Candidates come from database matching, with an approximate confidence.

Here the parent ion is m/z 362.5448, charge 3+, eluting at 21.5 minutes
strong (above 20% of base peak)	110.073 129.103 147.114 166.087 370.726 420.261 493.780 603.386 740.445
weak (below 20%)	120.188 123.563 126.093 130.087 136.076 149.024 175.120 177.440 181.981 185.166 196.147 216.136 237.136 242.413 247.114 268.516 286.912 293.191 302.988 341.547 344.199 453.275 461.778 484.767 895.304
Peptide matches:
#1 VM[Oxidation]VHQLSKK, firm
Modifications: oxidation on M2 | Molecular formula: C47H84N14O13S | Share of listed intensity explained: 68% | Bond coverage: 5 of 8 | Protein's organism: Homo sapiens | Order not fixed by the main ion series: Q5-K8
Fragment assignments: 147.114: y1 | 603.386: y5 | 740.445: y6 | 370.726: y6²⁺ | 420.261: y7²⁺ | 493.780: y8²⁺ | 247.114: b2 | 129.103: y1-H2O | 130.087: y1-NH3 | 293.191: y5-H2O²⁺ | 461.778: y8-CH4SO²⁺ | 216.136: int. SK | 237.136: int. VH | 110.073: imm(H)

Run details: The material is from Homo sapiens. Ions fragmented via HCD.